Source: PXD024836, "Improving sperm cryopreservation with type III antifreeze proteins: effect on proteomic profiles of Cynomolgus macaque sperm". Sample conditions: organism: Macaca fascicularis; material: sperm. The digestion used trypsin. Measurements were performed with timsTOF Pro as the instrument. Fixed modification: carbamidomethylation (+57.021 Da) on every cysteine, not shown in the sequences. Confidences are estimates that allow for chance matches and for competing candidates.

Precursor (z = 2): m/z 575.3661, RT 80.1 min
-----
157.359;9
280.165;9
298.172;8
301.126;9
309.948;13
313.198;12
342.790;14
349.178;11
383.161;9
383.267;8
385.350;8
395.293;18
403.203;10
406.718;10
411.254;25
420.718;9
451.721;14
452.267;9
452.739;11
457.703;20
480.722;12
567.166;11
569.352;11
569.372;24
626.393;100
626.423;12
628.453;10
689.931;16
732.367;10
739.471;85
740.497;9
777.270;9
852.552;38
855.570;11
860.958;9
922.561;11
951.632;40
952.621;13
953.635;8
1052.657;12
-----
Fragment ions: 626.393: y5; 739.471: y6 +L; 852.552: y7 +L; 1052.657: y9 +SL; 298.172: b3 +PSL; 411.254: b4 +L
Sequence: PSLLLQLPLR, 0.90
Mods: none
Theoretical neutral mass: 1148.7281 Da
Error: -9.1 ppm
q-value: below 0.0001